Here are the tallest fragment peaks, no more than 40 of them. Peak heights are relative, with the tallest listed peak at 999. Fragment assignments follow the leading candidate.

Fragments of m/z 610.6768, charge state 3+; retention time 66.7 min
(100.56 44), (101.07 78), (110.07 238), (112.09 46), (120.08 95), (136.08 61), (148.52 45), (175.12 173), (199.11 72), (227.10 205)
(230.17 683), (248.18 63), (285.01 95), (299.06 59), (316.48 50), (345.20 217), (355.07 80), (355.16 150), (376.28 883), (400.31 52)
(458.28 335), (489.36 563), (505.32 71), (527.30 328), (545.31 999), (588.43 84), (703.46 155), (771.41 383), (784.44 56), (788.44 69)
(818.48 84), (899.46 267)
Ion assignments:
mz,ion
376.28,y1 +K[TMT6plex]
489.36,y2 +L
588.43,y3 +V
703.46,y4 +D
818.48,y5 +D
345.20,b1 +[TMT6plex]-D
458.28,b2 +L
545.31,b3 +S
771.41,b5 +PE
899.46,b6 +Q
527.30,b3-H2O
199.11,internal-PE-CO
227.10,internal-PE
355.16,internal-PEQ
101.07,immonium Q
230.17,tag ion
Call: [TMT6plex]-DLSPEQLDDVLK[TMT6plex]
Posterior probability: 0.99
Formula: C75[13C]8H138N16[15N]2O27 | Monoisotopic mass: 1829.0188 Da | Share of listed intensity explained: 81% | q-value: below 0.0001 | From protein: Sodium/potassium-transporting ATPase subunit alpha (atp1a1a.1, Q9DGL6) | Taxon: Danio rerio | Neutral mass: 1829.009 Da

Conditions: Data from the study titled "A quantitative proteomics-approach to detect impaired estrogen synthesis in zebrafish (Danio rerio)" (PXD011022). Taxon: Danio rerio. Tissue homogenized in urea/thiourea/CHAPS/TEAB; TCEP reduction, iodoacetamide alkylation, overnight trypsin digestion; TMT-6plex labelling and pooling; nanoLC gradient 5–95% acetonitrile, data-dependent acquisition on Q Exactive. Conditions of this sample: material: testis; time: 21 days exposure. Protein digestion was performed with trypsin. What were the spectra measured on? Q Exactive.